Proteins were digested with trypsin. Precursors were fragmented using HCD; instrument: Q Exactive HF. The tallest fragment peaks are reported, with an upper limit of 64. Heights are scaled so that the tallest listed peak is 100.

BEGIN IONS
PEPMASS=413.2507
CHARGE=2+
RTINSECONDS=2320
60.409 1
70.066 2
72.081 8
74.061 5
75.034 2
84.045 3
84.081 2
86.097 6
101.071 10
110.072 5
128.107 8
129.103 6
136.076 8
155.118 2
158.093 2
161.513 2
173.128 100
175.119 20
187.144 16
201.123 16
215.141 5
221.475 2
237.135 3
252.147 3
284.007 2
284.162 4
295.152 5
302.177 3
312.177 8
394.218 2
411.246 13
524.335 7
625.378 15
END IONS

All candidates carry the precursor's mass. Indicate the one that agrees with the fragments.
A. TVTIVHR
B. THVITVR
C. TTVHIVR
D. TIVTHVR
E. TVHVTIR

Answer: A (TVTIVHR). Matched b and y ions per candidate: 6 for A, 1 for B, 2 for C, 3 for D and 3 for E.

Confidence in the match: 0.99
What each peak is: 175.12 = y1, 312.18 = y2, 411.25 = y3, 524.34 = y4, 625.38 = y5, 201.12 = b2, 158.09 = y1-NH3, 295.15 = y2-NH3, 394.22 = y3-NH3, 284.16 = b3-H2O, 74.06 = a1, 173.13 = a2, 237.14 = internal VH, 72.08 = imm(V), 86.10 = imm(L/I), 110.07 = imm(H)